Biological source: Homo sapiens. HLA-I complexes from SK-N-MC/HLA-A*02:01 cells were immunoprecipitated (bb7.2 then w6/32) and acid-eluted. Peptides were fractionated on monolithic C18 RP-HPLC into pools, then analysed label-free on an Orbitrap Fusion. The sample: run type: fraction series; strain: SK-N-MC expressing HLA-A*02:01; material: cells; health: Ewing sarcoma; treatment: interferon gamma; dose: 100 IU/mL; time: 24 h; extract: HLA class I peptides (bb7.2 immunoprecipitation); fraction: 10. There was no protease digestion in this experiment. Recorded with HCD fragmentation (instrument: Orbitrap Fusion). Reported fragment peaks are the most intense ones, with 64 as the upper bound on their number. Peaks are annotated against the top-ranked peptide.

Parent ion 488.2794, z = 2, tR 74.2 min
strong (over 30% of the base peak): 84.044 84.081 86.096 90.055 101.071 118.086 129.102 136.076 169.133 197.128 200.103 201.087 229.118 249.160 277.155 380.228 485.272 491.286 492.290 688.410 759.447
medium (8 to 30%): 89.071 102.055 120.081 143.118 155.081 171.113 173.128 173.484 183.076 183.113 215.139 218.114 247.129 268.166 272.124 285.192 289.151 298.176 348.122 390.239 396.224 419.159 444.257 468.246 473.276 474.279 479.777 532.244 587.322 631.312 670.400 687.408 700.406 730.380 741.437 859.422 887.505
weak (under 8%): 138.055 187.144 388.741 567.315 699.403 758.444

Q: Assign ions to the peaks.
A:
ion	m/z
y1	90.055
y2	218.114
y3	289.151
y5	485.272
y7	699.403
b2	277.155
b3	390.239
b4	491.286
b6	687.408
b7	758.444
y2-18	200.103
y2-17	201.087
y3-17	272.124
y5-17	468.246
b4-18	473.276
a2	249.160
internal PVA	268.166
internal TPV	298.176
internal PVAQ	396.224
imm. Q-17	84.044
imm. L/I	86.096
imm. Q	101.071
imm. Y	136.076

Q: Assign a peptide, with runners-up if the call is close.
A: YLLTPVAQA - very strong
Probably co-isolated: AM[Oxidation]EALVVEV/2 at m/z 488.75, with y1 118.086, y2 247.129, b3 348.122, b4 419.159, b5 532.244, b6 631.312, b7 730.380, b8 859.422